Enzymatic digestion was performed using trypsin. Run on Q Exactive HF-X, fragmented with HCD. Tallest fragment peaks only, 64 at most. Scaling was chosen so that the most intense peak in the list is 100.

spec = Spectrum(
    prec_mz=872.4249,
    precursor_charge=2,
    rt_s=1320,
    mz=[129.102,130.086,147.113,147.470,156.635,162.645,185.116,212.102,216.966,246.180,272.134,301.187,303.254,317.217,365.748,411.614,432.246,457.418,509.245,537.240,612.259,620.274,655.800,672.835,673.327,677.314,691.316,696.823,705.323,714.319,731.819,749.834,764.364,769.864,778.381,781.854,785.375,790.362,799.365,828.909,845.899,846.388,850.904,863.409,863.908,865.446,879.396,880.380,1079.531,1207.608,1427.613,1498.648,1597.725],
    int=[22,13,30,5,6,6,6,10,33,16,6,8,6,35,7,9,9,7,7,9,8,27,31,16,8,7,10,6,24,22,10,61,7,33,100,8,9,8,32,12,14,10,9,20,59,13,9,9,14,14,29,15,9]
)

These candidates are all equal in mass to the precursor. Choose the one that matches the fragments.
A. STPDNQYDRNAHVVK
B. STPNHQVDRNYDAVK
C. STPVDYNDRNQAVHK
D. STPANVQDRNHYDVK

STPNHQVDRNYDAVK (B). b and y ion matches: 8 for A, 19 for B, 5 for C and 8 for D.

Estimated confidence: 99%
Marked peaks: [(129.102, "y1-H2O"), (130.086, "y1-NH3"), (147.113, "y1"), (212.102, "PN internal"), (246.180, "y2"), (272.134, "DR internal"), (317.217, "y3"), (432.246, "y4"), (509.245, "b9-H2O^2"), (537.240, "b5"), (672.835, "y11^2"), (691.316, "PNHQVD internal"), (705.323, "b12-H2O^2"), (714.319, "b12^2"), (749.834, "b13^2"), (764.364, "b7"), (769.864, "y13-NH3^2"), (778.381, "y13^2"), (790.362, "b14-H2O^2"), (799.365, "b14^2"), (828.909, "y14^2"), (863.409, "precursor-H2O^2"), (863.908, "precursor-NH3^2"), (865.446, "y7"), (879.396, "b8"), (1079.531, "y9"), (1207.608, "y10"), (1427.613, "b12"), (1498.648, "b13"), (1597.725, "b14")]